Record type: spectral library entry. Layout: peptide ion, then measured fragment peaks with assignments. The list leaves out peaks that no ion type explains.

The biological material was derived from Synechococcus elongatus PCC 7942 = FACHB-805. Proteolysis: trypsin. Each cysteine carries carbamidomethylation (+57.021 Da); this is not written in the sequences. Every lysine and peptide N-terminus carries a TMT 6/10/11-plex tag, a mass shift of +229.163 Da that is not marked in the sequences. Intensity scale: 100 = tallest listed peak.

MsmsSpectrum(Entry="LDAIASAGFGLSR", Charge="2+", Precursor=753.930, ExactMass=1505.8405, data=[(112.087, 6, "imm(R-NH3)"), (120.081, 38, "imm(F)"), (158.093, 10, "y1-NH3+"), (175.119, 35, "y1+"), (230.170, 100, "cleaved tag"), (245.124, 8, "y2-NH3+"), (315.259, 12, "a1+"), (343.254, 12, "b1+"), (458.281, 28, "b2+"), (501.323, 5, "a3+"), (529.319, 16, "b3+"), (642.402, 10, "b4+"), (713.440, 7, "b5+"), (794.416, 6, "y8+"), (800.470, 5, "b6+"), (865.453, 10, "y9+"), (928.531, 12, "b8+"), (978.537, 6, "y10+"), (1049.574, 22, "y11+"), (1132.620, 6, "b10+"), (1164.604, 11, "y12+")])
Match probability: 99%